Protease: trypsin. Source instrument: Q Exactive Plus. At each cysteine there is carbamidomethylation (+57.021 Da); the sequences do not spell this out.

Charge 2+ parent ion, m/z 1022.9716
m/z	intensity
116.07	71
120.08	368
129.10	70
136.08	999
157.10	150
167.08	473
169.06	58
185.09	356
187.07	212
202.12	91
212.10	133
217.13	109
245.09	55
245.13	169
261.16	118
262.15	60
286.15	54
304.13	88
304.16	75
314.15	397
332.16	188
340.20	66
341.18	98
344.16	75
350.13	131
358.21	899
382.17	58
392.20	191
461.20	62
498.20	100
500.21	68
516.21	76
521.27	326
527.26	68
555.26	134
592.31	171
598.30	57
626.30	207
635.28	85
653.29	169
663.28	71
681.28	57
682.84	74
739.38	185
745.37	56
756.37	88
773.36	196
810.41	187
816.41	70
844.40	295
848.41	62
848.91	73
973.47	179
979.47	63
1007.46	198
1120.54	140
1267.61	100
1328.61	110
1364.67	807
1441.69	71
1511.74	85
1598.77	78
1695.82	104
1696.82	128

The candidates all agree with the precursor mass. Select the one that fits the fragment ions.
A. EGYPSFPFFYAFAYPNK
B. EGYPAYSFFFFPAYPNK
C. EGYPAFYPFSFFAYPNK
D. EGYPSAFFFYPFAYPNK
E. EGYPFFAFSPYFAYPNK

Answer A: EGYPSFPFFYAFAYPNK.

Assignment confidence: highly likely
Peaks accounted for:
Y immonium 136.08
y3 358.21
y11 1364.67
internal PS-H2O 167.08
internal PSF-H2O 314.15
F immonium 120.08
internal PS 185.09
y4 521.27
b2 187.07
internal PFFYA 626.30
internal PFFYAF 773.36
internal FPF 392.20
internal PSF 332.16
y7 810.41
y6 739.38
y8 973.47
y5 592.31
internal FP 245.13
internal PS-CO 157.10
y9 1120.54
internal PFFY 555.26
internal PN 212.10
b3 350.13
y14 isotope 1696.82
y2 261.16
internal FP-CO 217.13
y14 1695.82
y10 1267.61
y3-NH3 341.18
y12²⁺ 756.37
y12 1511.74
y13 1598.77
b5-H2O 516.21
y11²⁺ 682.84
y14²⁺ isotope 848.91
b6-H2O 663.28
y1-H2O 129.10
y3-H2O 340.20
y14²⁺ 848.41
b2-H2O 169.06
internal FYA 382.17